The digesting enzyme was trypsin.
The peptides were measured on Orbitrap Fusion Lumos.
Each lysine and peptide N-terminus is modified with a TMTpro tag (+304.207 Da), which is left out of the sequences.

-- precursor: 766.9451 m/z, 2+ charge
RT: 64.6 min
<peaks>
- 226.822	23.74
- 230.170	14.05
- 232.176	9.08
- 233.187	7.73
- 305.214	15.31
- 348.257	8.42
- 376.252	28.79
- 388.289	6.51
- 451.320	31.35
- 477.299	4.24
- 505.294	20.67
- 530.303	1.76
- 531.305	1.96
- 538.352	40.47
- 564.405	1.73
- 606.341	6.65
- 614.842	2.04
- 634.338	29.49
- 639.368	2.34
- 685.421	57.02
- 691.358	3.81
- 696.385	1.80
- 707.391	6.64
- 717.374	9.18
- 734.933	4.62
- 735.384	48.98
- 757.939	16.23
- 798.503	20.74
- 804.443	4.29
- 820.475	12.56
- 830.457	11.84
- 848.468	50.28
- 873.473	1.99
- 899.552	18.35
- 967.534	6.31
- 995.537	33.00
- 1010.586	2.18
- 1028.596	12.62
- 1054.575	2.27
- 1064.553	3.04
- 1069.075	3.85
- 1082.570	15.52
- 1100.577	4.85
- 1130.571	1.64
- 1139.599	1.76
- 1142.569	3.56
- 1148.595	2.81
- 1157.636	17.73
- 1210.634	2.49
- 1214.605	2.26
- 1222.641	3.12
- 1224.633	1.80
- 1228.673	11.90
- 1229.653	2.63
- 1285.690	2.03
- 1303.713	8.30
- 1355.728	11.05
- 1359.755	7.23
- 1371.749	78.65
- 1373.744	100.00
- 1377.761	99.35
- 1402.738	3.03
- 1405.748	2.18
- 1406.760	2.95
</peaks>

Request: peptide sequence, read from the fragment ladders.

The uncharged mass of the precursor at m/z 766.9451 (2+) is 1531.876 Da.

Here is the y series, read from the C-terminus and starting from water plus a proton (19.018):
y1 451.320: +432.302 = K(+304.21)
y2 538.352: +87.032 = S
y3 685.421: +147.069 = F
y4 798.503: +113.082 = L/I
y5 899.552: +101.049 = T
y6 1028.596: +129.044 = E
y7 1157.636: +129.040 = E
Beyond the last y ion, up to the whole peptide (MH+): 375.25 = A with the terminal +304.21

b-ion ladder, read starting at the N-terminus, from a single proton (1.007):
b1 376.252: +375.245 = A with the terminal +304.21
b2 505.294: +129.042 = E
b3 634.338: +129.044 = E
b4 735.384: +101.046 = T
b5 848.468: +113.084 = L/I
b6 995.537: +147.069 = F
b7 1082.570: +87.033 = S
Interval from the last b ion to the full peptide (MH+ less H2O): 432.30 = K(+304.21)

Match = AEETIFSK, mass (calc.) = 1531.874 Da. The ladders do not distinguish L from I.

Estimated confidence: 0.99
Matched peaks:
y(1) 451.320
y(2) 538.352
y(3) 685.421
y(4) 798.503
y(5) 899.552
y(6) 1028.596
y(7) 1157.636
b(1) 376.252
b(2) 505.294
b(3) 634.338
b(4) 735.384
b(5) 848.468
b(6) 995.537
b(7) 1082.570
y(6)-H2O 1010.586
b(4)-H2O 717.374
b(5)-H2O 830.457
b(7)-H2O 1064.553
a(1) 348.257
a(2) 477.299
a(3) 606.341
a(4) 707.391
a(5) 820.475
a(7) 1054.575
p-H2O++ 757.939
intact tag 305.214